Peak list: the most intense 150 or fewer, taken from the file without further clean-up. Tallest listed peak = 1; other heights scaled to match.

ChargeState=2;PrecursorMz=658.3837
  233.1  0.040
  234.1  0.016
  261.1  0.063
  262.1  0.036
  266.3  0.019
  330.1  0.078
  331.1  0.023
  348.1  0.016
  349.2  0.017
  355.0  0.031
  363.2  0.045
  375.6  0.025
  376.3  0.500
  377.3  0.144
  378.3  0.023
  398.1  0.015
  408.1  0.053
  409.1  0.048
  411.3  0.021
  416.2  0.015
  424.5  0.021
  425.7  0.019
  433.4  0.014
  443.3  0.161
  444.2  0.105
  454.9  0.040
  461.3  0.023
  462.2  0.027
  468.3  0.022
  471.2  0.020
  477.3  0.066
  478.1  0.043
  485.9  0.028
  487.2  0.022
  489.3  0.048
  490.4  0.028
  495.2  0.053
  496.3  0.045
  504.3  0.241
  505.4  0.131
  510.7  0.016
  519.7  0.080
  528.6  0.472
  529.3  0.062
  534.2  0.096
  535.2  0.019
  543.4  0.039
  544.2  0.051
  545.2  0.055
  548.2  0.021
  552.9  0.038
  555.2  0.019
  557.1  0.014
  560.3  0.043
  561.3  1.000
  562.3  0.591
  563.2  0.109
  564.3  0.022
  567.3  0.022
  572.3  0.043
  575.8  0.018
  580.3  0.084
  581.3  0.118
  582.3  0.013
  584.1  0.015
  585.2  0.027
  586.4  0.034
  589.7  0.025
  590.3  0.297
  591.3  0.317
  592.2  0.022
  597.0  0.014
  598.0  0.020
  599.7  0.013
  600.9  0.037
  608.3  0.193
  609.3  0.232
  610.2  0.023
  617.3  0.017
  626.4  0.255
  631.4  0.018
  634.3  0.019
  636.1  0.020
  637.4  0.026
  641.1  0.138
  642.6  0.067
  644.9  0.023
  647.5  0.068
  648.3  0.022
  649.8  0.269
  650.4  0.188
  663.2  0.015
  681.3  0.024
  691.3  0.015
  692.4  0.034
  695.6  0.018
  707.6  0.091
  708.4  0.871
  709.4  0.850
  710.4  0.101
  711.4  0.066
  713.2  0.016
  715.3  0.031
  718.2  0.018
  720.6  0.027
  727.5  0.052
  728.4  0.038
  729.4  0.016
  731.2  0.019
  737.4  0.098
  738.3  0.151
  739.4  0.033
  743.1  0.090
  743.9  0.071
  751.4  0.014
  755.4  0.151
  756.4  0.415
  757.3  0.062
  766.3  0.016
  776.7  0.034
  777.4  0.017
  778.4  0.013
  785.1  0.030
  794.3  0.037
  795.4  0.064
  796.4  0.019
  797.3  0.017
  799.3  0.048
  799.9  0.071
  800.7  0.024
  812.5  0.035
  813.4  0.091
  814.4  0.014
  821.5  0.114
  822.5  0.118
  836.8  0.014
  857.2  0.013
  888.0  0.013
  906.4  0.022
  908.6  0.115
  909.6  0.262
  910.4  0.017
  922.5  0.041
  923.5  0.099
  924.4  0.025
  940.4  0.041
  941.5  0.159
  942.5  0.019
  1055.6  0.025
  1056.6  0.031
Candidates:
#1 FLFSLFGQK[+229.1629] (prob. 99%)
Mods: a TMT 6/10/11-plex tag on K9; Formula: C63[13C]4H99N12[15N]O14; Theoretical neutral mass: 1314.7539 Da; Precursor error: -0.8 ppm; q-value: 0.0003; Protein: Aminoacyl tRNA synthase complex-interacting multifunctional protein 2 (AIMP2, Q13155); Location: 216-224; Taxon: Homo sapiens; Residues the ladder does not order: F1-L2
Explained peaks: y1 376.3, y2 504.3, y3 561.3, y4 708.4, y5 821.5, y6 908.6, y7 1055.6, y7++ 528.6, b2 261.1, b4 495.2, b5 608.3, b6 755.4, b8 940.4, b4-H2O 477.3, b5-H2O 590.3, b6-H2O 737.4, b8-H2O 922.5, b8-NH3 923.5, a2 233.1, a5 580.3, y1 isotope 377.3, b8-NH3 isotope 924.4

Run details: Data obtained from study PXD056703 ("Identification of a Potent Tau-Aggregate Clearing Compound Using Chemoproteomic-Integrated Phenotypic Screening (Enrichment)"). The origin of the sample is Homo sapiens. Conditions of this sample: strain: SH-SY5Y; material: cell lysate; extract: streptavidin enrichment of probe-labelled proteins. Proteolysis: trypsin. Precursors were fragmented using CID; instrument: Orbitrap Fusion Lumos. Fragments were measured at unit resolution, so match them within 0.5 m/z.